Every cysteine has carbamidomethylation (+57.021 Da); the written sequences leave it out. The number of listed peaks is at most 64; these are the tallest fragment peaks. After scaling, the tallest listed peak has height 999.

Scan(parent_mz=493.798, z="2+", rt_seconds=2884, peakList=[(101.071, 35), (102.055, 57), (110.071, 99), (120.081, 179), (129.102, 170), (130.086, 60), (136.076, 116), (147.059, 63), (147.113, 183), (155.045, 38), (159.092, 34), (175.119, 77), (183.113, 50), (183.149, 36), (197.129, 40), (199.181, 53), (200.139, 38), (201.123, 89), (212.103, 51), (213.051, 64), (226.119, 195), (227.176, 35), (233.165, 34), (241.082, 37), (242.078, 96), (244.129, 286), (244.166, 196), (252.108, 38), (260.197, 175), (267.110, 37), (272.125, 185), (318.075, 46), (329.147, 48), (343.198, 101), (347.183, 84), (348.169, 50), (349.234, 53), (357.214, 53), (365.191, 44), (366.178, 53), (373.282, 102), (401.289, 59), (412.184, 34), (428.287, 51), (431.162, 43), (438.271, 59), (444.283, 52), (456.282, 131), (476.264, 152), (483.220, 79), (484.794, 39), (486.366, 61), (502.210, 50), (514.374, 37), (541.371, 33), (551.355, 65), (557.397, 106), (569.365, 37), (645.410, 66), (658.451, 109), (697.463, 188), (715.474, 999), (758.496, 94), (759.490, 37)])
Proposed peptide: [Formyl]-SGVGTALLLK
Confidence in the match: 85%
Modifications: formylation on the N-terminus | Molecular formula: C44H79N11O14 | Calculated mass: 985.5808 Da | Organism: Homo sapiens | Order taken from the database: S1-V3, T5-A6
Peaks accounted for: 129.10: y1-18 | 130.09: y1-17 | 147.11: y1 | 155.05: b2-18 | 199.18: internal LL-28 | 227.18: internal LL | 244.13: a3 | 260.20: y2 | 272.13: b3 | 329.15: b4 | 343.20: internal GTAL | 349.23: y7-18^2 | 373.28: y3 | 412.18: b5-18 | 483.22: b6-18 | 484.79: precursor-18^2 | 486.37: y4 | 658.45: y6 | 697.46: y7-18 | 715.47: y7

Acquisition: Sample organism: Homo sapiens. Sample details: strain: HEK-293T; material: cells; genotype: Flag-CDK4 overexpression; treatment: anti-Flag immunoprecipitation; time: 48 h after transfection; extract: Flag M2-agarose pull-down, SDS-PAGE. Cleaved with trypsin. MS/MS on Orbitrap Fusion Lumos, fragmentation by HCD.